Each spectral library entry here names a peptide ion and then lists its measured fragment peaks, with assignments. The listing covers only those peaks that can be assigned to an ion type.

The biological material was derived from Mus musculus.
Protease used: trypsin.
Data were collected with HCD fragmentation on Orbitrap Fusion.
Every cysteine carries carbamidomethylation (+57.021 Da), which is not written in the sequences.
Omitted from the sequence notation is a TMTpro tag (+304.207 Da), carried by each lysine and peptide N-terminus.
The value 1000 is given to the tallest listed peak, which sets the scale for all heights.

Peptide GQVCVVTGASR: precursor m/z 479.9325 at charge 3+
112.087: 17 [Imm-R-NH3]
158.093: 77 [y1-NH3]
159.077: 52 [int(TG)]
175.119: 160 [y1]
201.123: 45 [int(VT)]
216.098: 20 [int(GAS)]
230.113: 43 [int(TGA)]
232.111: 101 [int(VC-CO)]
245.125: 149 [y2-NH3]
260.107: 72 [int(VC)]
262.151: 35 [y2]
305.215: 72 [tag ion]
316.162: 38 [y3-NH3]
317.146: 30 [int(TGAS)]
333.190: 49 [y3]
362.237: 178 [b1]
373.182: 39 [y4-NH3]
390.210: 297 [y4]
462.300: 136 [a2]
474.231: 43 [y5-NH3]
490.296: 1000 [b2]
491.258: 623 [y5]
561.369: 103 [a3]
572.315: 47 [y6-H2O]
589.364: 463 [b3]
590.326: 487 [y6]
689.395: 311 [y7]
721.399: 90 [a4]
749.393: 266 [b4]
848.462: 88 [b5]
849.427: 134 [y8]
Confidence: almost certain, 99%

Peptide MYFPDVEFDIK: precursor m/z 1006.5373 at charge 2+
102.055: 180 [Imm-E]
120.081: 242 [Imm-F]
305.216: 399 [tag ion]
436.256: 551 [b1]
451.324: 1000 [y1]
564.407: 276 [y2]
599.322: 702 [b2]
746.387: 460 [b3]
958.467: 231 [b5]
Confidence: almost certain, 99%

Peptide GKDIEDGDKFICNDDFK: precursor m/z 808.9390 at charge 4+
305.215: 423 [tag ion]
451.322: 1000 [y1]
455.288: 730 [b3^2]
576.353: 195 [b5^2]
598.390: 770 [y2]
633.865: 643 [b6^2]
673.389: 251 [b10^3]
713.418: 385 [y3]
719.887: 253 [b8^2]
764.425: 343 [b12^3]
804.683: 188 [p-NH3^4]
828.442: 347 [y4]
840.781: 218 [b14^3]
879.128: 254 [b15^3]
897.993: 251 [y9^2]
909.569: 269 [b3]
942.488: 354 [y5]
984.017: 270 [y11^2]
1102.517: 515 [y6]
1215.603: 196 [y7]
1266.722: 341 [b6]
Confidence: almost certain, 99%

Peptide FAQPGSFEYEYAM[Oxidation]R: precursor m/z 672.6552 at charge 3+
101.071: 148 [Imm-Q]
104.053: 35 [Imm-M]
120.081: 438 [Imm-F]
136.076: 272 [Imm-Y]
175.119: 151 [y1]
224.103: 195 [int(PGS-H2O)]
242.114: 199 [int(PGS)]
305.215: 185 [tag ion]
329.194: 63 [y3-CH4SO]
393.194: 84 [y3]
424.290: 121 [a1]
452.284: 531 [b1]
492.259: 326 [y4-CH4SO]
495.326: 73 [a2]
518.224: 62 [int(PGSFE)]
523.322: 626 [b2]
556.255: 123 [y4]
621.300: 166 [y5-CH4SO]
623.386: 222 [a3]
651.381: 1000 [b3]
667.294: 54 [y5-H2O]
685.300: 135 [y5]
784.365: 539 [y6-CH4SO]
805.454: 85 [b5]
848.363: 210 [y6]
874.478: 158 [b6-H2O]
875.464: 62 [b6-NH3]
913.408: 411 [y7-CH4SO]
959.394: 78 [y7-H2O]
977.406: 136 [y7]
1060.474: 288 [y8-CH4SO]
1147.510: 118 [y9-CH4SO]
1204.532: 223 [y10-CH4SO]
1301.587: 161 [y11-CH4SO]
Confidence: almost certain, 99%